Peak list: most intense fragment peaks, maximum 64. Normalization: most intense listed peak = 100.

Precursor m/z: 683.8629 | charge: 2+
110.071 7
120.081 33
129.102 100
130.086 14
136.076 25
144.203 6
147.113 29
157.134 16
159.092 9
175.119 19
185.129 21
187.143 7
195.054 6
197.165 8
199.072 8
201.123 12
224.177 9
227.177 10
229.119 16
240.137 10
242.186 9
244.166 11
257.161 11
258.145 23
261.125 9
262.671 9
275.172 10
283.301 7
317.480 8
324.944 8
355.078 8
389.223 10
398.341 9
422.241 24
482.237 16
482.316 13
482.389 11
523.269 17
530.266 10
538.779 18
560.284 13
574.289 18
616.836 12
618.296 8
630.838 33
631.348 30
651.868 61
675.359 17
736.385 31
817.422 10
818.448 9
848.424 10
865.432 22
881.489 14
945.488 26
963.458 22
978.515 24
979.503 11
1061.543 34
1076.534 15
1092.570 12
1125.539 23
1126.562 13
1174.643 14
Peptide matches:
* KLM(ox)LEWQFQK - very high, 99%
Theoretical neutral mass: 1365.7115 Da; Precursor error: -0.2 ppm; Share of listed intensity explained: 54%; Cleavages seen: 8 of 9; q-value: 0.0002; Protein's organism: Homo sapiens
Matched peaks: y1+ = 147.113, y2+ = 275.172, y3+ = 422.241, y5+ = 736.385, y6+ = 865.432, y7+ = 978.515, y8+ = 1125.539, b2+ = 242.186, b3+ = 389.223, b5+ = 631.348, b6+ = 817.422, b7+ = 945.488, b8+ = 1092.570, y1-H2O+ = 129.102, y1-NH3+ = 130.086, y2-H2O+ = 257.161, y2-NH3+ = 258.145, y8-CH4SO+ = 1061.543, b2-H2O+ = 224.177, b7-CH4SO+ = 881.489, prec-CH4SO++ = 651.868, prec-NH3++ = 675.359, immonium F = 120.081, immonium W = 159.092

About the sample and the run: Organism(s): Homo sapiens. Sample details: material: immortalized podocytes, streptavidin pulldown; treatment: BioID bait Rac1; genotype: nucleotide-free mutant. Proteolytic enzyme: trypsin. Instrument for these spectra: Orbitrap Fusion.